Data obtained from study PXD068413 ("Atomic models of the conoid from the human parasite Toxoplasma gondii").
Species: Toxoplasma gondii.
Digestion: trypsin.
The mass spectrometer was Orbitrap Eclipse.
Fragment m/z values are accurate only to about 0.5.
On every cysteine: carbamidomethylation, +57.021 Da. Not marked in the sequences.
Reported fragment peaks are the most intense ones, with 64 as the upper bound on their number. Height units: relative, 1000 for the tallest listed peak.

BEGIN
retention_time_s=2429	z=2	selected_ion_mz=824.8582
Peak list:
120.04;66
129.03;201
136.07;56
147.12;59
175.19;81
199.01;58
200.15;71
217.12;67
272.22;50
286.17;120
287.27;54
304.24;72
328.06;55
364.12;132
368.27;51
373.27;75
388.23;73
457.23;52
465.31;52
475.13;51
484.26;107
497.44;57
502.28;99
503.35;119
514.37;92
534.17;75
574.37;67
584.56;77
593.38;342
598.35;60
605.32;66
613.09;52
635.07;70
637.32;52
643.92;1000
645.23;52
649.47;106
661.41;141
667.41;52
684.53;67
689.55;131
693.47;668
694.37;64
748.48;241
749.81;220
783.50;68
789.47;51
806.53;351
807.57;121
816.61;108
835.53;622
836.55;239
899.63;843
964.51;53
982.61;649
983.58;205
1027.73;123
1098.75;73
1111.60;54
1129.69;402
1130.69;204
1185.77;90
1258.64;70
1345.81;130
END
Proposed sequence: SSESEFFSSSAGSSPR (confident, 98%)
Formula: C68H101N19O29 | Explained intensity: 39% | Source protein: Uncharacterized protein (TGME49_246950, A0A125YMK0) | Residues: 394-409 | Protein's organism: Toxoplasma gondii
Fragment assignments:
ion	m/z
y10	982.61
y9	835.53
y11	1129.69
y8	748.48
y9 isotope	836.55
y10 isotope	983.58
y11 isotope	1130.69
y7	661.41
y13	1345.81
b3-H2O	286.17
y5	503.35
b6-H2O	649.47
b5-H2O	502.28
b2 or y1	175.19
b4-H2O	373.27
b3	304.24
y12	1258.64
y6	574.37
a2	147.12
y11-H2O	1111.60
y10-H2O	964.51
b6	667.41
y2	272.22